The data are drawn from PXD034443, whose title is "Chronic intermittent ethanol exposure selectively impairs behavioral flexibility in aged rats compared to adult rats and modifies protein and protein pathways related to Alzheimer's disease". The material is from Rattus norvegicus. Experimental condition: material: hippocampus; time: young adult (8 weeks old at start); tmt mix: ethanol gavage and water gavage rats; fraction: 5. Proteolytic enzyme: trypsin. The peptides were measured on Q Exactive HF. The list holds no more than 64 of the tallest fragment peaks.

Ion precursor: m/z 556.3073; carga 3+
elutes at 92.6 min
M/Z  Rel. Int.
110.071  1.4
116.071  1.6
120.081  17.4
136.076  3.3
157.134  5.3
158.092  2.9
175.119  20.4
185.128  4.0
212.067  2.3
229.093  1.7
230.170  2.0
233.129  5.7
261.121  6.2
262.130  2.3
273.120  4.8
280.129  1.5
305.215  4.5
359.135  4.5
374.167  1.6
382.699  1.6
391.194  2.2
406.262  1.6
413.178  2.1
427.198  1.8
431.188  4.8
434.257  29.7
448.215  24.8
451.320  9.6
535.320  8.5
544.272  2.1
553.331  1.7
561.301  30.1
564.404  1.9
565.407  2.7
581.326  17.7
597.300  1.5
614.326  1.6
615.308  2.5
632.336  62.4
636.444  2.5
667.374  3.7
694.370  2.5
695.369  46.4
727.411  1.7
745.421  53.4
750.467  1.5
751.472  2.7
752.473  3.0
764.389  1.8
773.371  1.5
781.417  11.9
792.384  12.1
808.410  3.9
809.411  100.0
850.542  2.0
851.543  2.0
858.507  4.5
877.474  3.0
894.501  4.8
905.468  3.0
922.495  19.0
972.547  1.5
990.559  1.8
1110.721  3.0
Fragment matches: y1 175.119, y3 391.194, y4 448.215, y5 561.301, y6 632.336, y7 745.421, y8 858.507, y9 972.547, b1 434.257, b2 581.326, b3 695.369, b4 809.411, b5 922.495, y1-17 158.092, y2-17 273.120, y3-17 374.167, y4-17 431.188, y5-17 544.272, y6-18 614.326, y6-17 615.308, y7-18 727.411, b4-17 792.384, b5-17 905.468, a1 406.262, a2 553.331, a3 667.374, a4 781.417, a5 894.501, internal LA-28 157.134, internal LA 185.128, internal NN 229.093, imm F 120.081, whole tag 305.215
What it could be:
#1 [+304.2071]-EFNNLLALGTDR (near certain, 99%)
Bonds covered: 10 of 11 | Protein: Liprin-alpha-4 (Ppfia4, Q91Z80) | Organism: Rattus norvegicus